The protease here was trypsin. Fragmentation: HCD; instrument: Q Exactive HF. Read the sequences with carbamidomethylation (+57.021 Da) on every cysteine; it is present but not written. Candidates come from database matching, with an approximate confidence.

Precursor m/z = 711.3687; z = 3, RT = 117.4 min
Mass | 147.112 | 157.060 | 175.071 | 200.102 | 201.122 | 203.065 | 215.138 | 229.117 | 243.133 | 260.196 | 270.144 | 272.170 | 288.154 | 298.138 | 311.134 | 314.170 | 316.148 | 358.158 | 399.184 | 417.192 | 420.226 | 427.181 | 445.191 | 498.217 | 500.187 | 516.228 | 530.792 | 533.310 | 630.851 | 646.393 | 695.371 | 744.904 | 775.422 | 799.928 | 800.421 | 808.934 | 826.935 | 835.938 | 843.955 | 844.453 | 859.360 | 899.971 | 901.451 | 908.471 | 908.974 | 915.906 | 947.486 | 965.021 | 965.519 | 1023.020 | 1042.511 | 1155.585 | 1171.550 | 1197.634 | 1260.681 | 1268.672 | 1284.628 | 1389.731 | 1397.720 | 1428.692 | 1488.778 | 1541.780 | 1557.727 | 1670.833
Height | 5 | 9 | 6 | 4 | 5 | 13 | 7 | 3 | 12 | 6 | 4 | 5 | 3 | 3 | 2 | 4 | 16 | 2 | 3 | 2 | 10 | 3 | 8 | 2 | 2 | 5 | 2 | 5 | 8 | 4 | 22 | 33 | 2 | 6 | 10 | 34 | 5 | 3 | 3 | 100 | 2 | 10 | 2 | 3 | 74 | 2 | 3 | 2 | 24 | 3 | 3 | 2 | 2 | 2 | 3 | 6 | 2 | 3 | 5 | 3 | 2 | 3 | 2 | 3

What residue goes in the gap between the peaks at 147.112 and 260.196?
gap=113.084; residue=leucine or isoleucine (L/I); residue mass=113.084

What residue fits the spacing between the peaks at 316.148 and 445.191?
With a residue mass of 129.043, glutamate (E) matches the gap of 129.043.

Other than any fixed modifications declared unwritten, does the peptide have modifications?
No, none to report.

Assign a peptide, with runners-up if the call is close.
SDLEAQVESLREELLCLK
Assignment confidence: 99%

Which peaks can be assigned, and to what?
y1: 147.11
y2: 260.20
y3: 420.23
y4: 533.31
y5: 646.39
y8++: 530.79
y10: 1260.68
y10++: 630.85
y11: 1389.73
y11++: 695.37
y12++: 744.90
y13++: 808.93
y14++: 844.45
y15++: 908.97
y16++: 965.52
y17++: 1023.02
b2: 203.07
b3: 316.15
b4: 445.19
b5: 516.23
y13-H2O++: 799.93
y13-NH3++: 800.42
y14-NH3++: 835.94
y15-H2O++: 899.97
b3-H2O: 298.14
b4-H2O: 427.18
b5-H2O: 498.22
a2: 175.07
a3: 288.15
int(AQ): 200.10
int(SL): 201.12
int(LE-CO): 215.14
int(DL): 229.12
int(LE): 243.13
int(LEA): 314.17
int(DLE): 358.16

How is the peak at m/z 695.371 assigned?
m/z 695.371 is assigned as y11++, that is, the last 11 residues (ESLREELLCLK), charge 2+.